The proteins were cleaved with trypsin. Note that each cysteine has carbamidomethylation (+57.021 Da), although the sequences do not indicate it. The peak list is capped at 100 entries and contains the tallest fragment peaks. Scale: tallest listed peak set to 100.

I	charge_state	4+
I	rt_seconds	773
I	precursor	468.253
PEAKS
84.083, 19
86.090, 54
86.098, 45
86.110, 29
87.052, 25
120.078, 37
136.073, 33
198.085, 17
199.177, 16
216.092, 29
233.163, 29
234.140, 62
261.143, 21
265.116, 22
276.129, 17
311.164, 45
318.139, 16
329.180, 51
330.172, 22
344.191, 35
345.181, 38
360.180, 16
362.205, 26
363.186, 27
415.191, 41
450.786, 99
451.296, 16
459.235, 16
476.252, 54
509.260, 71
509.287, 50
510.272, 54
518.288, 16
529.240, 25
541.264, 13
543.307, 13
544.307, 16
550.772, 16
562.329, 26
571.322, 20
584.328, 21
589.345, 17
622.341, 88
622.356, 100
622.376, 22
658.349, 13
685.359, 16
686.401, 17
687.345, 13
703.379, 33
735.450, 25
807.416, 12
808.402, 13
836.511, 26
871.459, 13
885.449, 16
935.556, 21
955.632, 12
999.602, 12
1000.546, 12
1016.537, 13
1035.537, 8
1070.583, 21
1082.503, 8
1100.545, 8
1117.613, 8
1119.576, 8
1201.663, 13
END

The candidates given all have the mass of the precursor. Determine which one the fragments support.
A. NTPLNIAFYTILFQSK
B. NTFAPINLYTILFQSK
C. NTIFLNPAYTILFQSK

C = NTIFLNPAYTILFQSK. Compare the matched b and y ions: 4 for A, 4 for B and 10 for C.

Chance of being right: 99%
Identified fragments: immonium L/I 86.098 | immonium F 120.078 | immonium Y 136.073 | b2-H2O 198.085 | b3 329.180 | y3-H2O 344.191 | y3-NH3 345.181 | y3 362.205 | b4 476.252 | b5-H2O 571.322 | y10²⁺ 584.328 | b5 589.345 | y5 622.356 | b6-H2O 685.359 | b6 703.379 | y6 735.450 | b8 871.459 | b9-H2O 1016.537 | y9 1070.583